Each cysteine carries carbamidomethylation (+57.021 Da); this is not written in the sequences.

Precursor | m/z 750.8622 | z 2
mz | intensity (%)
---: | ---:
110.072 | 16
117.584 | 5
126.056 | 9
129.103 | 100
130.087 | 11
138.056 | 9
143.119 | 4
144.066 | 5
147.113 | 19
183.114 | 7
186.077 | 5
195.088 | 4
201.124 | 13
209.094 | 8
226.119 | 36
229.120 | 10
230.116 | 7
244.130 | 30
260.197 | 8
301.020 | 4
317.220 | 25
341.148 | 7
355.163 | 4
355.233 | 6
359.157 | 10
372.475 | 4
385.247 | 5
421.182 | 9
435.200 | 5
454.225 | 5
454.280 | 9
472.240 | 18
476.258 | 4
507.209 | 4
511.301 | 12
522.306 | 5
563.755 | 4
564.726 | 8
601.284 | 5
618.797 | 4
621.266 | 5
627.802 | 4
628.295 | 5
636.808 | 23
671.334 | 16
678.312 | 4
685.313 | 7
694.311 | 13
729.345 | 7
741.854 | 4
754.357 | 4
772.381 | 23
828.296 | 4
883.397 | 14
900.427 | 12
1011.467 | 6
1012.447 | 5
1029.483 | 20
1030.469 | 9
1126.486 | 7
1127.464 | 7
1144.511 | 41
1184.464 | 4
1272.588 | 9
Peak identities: 147.113 = y1+ +K; 260.197 = y2+ +L; 317.220 = y3+ +G; 454.280 = y4+ +H; 511.301 = y5+ +G; 671.334 = y6+ +C; 772.381 = y7+ +T; 1029.483 = y9+ +EQ; 1144.511 = y10+ +D; 636.808 = y11++ +K; 694.311 = y12++ +D; 229.120 = b2+ +ID; 472.240 = b4+ +KD; 601.284 = b5+ +E; 729.345 = b6+ +Q; 621.266 = b11++; 129.103 = y1-H2O+; 130.087 = y1-NH3+; 1011.467 = y9-H2O+; 1012.447 = y9-NH3+; 1126.486 = y10-H2O+; 563.755 = y10-H2O++; 627.802 = y11-H2O++; 628.295 = y11-NH3++; 685.313 = y12-H2O++; 454.225 = b4-H2O+; 201.124 = a2+; 741.854 = prec-H2O++; 195.088 = internal GH; 230.116 = internal QT; 244.130 = internal DK; 359.157 = internal DKD; 110.072 = H immonium
Peptide matches:
1. IDKDEQTCGHGLK | near certain
Modifications: only the fixed ones
Molecular formula: C61H101N19O23S
Matched intensity: 68%
Bonds covered: 12 of 12
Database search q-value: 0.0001
Neutral mass: 1499.710 Da
Order not fixed by the main ion series: none

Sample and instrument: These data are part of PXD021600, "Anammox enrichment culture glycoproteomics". Species in the dataset: Candidatus Kuenenia stuttgartensis and Candidatus Brocadia sapporoensis. Sample conditions: material: enrichment culture biomass. The digesting enzyme was trypsin. How were the spectra acquired? On Q Exactive, using HCD.